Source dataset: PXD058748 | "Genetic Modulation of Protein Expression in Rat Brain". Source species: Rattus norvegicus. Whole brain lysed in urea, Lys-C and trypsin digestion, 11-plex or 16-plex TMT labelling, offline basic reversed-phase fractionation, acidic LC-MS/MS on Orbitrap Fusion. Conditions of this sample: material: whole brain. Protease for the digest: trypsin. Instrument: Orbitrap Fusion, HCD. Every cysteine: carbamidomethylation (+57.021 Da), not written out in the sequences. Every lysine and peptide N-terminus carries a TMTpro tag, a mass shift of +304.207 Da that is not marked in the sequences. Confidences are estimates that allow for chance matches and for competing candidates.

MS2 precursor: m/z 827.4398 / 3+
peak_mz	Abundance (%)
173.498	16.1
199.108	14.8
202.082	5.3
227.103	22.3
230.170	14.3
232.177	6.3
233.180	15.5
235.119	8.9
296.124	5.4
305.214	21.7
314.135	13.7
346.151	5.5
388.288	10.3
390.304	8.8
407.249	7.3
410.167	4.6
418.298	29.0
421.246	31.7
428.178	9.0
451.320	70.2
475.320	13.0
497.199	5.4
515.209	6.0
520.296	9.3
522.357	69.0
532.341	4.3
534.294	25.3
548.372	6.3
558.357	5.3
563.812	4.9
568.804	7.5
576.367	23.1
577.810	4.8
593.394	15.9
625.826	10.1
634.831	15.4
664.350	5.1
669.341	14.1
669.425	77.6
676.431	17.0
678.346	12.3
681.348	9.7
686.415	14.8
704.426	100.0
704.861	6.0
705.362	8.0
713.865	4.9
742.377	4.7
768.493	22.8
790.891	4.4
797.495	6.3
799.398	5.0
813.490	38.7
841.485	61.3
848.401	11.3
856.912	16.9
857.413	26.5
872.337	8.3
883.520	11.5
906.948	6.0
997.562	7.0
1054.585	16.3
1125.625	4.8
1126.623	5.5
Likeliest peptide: LGTQHPESNSAGNDVFAK - very strong
PTMs: only the fixed ones
Precursor mass error: +0.9 ppm
Matched intensity: 86%
Protein: Chloride intracellular channel protein 6 (Clic6, Q811Q2)
Position in protein: 467-484
Observed mass: 2479.298 Da
Order not shown by the fragments: P6-E7
Labelled peaks:
y(1) 451.320
y(2) 522.357
y(3) 669.425
y(4) 768.493
y(5) 883.520
y(6) 997.562
y(7) 1054.585
y(8) 1125.625
b(1) 418.298
b(2) 475.320
b(3) 576.367
b(4) 704.426
b(5) 841.485
b(5)++ 421.246
b(7)++ 534.294
b(8)++ 577.810
b(9)++ 634.831
b(10)++ 678.346
b(11)++ 713.865
b(12)++ 742.377
b(13)++ 799.398
b(14)++ 856.912
b(3)-H2O 558.357
b(4)-H2O 686.415
b(8)-H2O++ 568.804
b(9)-H2O++ 625.826
b(10)-H2O++ 669.341
b(11)-H2O++ 704.861
b(13)-NH3++ 790.891
b(14)-NH3++ 848.401
a(1) 390.304
a(3) 548.372
a(4) 676.431
a(5) 813.490
internal PE-CO 199.108
internal SN 202.082
internal PE 227.103
internal HP 235.119
internal PES-H2O 296.124
internal PES 314.135
internal PESN 428.178
internal PESNS 515.209
tag ion 305.214
b(11)-H2O++ iso1 705.362
b(14)++ iso1 857.413
y(8) iso1 1126.623